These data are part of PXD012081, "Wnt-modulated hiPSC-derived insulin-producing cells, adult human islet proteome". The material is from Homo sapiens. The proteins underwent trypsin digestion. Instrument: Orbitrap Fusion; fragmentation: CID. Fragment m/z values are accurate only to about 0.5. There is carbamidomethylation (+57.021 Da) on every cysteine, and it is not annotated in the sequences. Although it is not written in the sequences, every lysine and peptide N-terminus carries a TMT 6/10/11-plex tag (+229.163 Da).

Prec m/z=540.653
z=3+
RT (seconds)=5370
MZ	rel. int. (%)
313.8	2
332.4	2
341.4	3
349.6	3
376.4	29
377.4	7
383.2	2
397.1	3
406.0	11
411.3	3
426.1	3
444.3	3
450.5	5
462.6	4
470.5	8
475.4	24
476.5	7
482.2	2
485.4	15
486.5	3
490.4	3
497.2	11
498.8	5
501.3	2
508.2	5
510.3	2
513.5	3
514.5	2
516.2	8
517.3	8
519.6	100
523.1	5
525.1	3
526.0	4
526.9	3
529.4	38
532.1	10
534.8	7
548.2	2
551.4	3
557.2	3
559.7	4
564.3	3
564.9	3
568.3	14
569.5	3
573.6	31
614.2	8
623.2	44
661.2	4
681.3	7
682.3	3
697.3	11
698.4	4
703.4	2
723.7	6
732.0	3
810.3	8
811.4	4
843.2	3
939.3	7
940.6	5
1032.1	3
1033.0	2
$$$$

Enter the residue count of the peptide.
Length: 11 residues.

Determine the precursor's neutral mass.
It is 1618.937 Da, since (m/z − 1.00728) × 3 gives that value.

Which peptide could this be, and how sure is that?
1. VGVPSTM[Oxidation]DLVK [99%]

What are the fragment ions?
y1 376.4, y1 M+1 377.4, y2 475.4, b3 485.4, b3 M+1 486.5, y7 2+ 519.6, y8 2+ 568.3, b9 2+ 573.6, b10 2+ 623.2, y4 703.4

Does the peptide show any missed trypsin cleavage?
Zero.

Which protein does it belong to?
ATP-dependent RNA helicase DDX50 (DDX50, Q9BQ39), residues 514 to 524.

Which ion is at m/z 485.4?
For m/z 485.4, the assignment is b3: the first 3 residues (VGV), charge 1+.